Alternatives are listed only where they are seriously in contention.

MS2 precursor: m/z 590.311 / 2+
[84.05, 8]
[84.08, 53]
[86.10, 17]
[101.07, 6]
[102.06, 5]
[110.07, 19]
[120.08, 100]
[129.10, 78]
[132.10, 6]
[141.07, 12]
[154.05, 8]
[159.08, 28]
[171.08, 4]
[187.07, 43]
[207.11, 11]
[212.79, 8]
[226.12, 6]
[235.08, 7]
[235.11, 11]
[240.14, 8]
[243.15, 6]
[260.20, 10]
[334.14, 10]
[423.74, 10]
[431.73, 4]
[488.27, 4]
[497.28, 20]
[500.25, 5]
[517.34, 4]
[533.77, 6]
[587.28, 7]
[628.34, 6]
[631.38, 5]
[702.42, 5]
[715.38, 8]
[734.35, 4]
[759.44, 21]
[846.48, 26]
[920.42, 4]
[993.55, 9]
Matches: {"GEFSGANKEKL": "99%"}
Theoretical neutral mass: 1178.5932 Da
Bonds covered: 8 of 10
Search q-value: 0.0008
Protein match: Thioredoxin (TXN, P10599)
Residues: 87-97
Species: Homo sapiens
Order not shown by the fragments: G1-E2, K8-E9
Identified fragments: 84.05 immonium E-H2O; 84.08 immonium K-NH3; 86.10 immonium L/I; 102.06 immonium E; 120.08 immonium F; 132.10 y_1; 159.08 a_2; 187.07 b_2; 207.11 int(FS-CO); 235.11 int(FS); 243.15 int(NK); 260.20 y_2; 334.14 b_3; 423.74 y_8(2+); 488.27 y_9-H2O(2+); 497.28 y_9(2+); 517.34 y_4; 631.38 y_5; 702.42 y_6; 759.44 y_7; 846.48 y_8; 920.42 b_9; 993.55 y_9

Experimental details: The sample was prepared from Homo sapiens. Experimental condition: strain: HAP1; material: cultured cells; extract: HLA class I immunopeptides (W6/32 immunoprecipitation). These peptides were analyzed without prior protease digestion. Setup: Q Exactive HF, HCD.